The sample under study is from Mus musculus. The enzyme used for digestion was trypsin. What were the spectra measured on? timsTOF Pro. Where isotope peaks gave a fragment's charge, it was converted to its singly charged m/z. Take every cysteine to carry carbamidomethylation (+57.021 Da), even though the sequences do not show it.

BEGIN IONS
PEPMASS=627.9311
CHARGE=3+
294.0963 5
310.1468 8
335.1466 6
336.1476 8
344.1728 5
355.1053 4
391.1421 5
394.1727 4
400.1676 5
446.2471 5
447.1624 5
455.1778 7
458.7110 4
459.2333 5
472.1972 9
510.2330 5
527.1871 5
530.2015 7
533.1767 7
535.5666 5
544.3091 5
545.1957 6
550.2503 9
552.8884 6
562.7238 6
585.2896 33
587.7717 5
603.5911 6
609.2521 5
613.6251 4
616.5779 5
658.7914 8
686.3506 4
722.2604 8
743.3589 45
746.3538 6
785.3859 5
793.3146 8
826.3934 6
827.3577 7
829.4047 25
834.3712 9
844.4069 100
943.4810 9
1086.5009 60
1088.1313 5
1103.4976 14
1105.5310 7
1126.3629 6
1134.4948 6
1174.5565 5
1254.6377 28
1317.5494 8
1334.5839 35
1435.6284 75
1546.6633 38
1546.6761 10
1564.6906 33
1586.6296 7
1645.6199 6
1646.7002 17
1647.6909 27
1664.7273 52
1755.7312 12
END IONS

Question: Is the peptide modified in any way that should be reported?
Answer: No modifications to list.

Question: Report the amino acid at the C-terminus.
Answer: Arginine (R)

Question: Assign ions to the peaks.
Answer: y2 (335.15), y4 (585.29), y5 (686.35), y6 (743.36), y7 (844.41), y8 (943.48), y9 (1103.50), y10 (1174.56), y10²⁺ (587.77), y11 (1334.58), y12 (1435.63), y14 (1664.73), b4 (447.16), y3-NH3 (455.18), y7-H2O (826.39), y9-NH3 (1086.50), y11-NH3 (1317.55), y11-H2O²⁺ (658.79), y13-NH3 (1546.66), y14-H2O (1646.70), y14-NH3 (1647.69), b5-H2O (530.20)

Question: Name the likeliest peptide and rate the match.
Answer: GCTQTCACVTGTIHCR (0.99)

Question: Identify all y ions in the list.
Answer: y2, y4, y5, y6, y7, y8, y9, y10, y11, y12 and y14.

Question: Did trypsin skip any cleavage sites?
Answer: Zero.